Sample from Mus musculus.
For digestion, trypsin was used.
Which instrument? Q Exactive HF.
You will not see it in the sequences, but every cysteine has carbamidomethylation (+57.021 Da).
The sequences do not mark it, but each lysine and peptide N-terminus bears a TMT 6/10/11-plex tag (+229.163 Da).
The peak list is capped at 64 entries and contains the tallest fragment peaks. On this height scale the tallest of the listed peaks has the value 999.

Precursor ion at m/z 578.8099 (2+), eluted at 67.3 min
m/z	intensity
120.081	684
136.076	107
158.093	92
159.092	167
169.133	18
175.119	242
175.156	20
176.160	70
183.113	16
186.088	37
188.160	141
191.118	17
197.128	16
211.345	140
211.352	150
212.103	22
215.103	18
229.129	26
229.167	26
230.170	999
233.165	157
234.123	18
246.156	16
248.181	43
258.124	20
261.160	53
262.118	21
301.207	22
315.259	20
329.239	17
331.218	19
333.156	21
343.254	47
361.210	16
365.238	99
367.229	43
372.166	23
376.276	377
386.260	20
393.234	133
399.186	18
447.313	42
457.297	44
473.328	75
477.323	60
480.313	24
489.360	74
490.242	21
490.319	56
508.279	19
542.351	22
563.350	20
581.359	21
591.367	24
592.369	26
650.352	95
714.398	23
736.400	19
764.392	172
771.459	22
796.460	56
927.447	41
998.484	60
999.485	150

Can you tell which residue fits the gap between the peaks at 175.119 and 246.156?
They sit 71.037 apart, and that matches alanine (A) (residue mass 71.037).

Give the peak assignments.
mz,ion
175.119,y1+
246.156,y2+
393.234,b1+
650.352,b3+
764.392,b4+
158.093,y1-NH3+
229.129,y2-NH3+
490.242,y4-NH3+
365.238,a1+
736.400,a4+
333.156,int(ANF)
372.166,int(WAN)
120.081,immonium F
136.076,immonium Y
159.092,immonium W
230.170,cleaved tag

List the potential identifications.
YWANFAR
Conf.: 0.95

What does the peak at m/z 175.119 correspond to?
The ion observed at m/z 175.119 is y1+. It represents the last residue (R), charge 1+.

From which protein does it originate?
Pyrethroid hydrolase Ces2a (Ces2a, Q8QZR3), residues 489 to 495; it is shared, with other genes numbering 7.

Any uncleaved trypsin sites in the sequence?
No site was missed.

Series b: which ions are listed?
b1, b3 and b4.